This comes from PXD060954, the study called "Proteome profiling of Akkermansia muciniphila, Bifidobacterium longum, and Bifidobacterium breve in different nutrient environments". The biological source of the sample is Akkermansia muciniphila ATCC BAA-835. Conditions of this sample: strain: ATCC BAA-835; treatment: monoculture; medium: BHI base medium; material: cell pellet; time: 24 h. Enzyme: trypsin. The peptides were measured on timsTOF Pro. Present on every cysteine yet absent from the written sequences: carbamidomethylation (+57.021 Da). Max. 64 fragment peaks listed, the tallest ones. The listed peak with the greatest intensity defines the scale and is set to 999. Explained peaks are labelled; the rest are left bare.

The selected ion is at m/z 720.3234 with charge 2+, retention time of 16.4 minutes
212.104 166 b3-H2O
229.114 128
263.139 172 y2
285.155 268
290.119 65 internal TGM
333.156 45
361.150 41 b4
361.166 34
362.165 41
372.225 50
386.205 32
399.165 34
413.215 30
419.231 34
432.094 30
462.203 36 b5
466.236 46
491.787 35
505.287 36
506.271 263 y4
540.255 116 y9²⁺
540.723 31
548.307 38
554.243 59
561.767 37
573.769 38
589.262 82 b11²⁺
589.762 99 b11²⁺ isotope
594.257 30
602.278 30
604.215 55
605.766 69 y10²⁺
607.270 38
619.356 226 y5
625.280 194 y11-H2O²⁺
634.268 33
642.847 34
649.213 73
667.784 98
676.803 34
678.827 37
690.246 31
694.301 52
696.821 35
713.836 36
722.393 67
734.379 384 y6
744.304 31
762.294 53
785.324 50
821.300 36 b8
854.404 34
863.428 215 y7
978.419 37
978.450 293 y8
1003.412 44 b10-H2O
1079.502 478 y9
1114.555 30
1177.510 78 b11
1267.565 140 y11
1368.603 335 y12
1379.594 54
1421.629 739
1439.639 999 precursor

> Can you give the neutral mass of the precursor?
M = (m/z − 1.00728) × 2 = 1438.632 Da.

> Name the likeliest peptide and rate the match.
ATGMTDEDLSRPF, probability 99%

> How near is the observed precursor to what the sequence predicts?
theoretical_mz=720.3272; error=-5.3 ppm.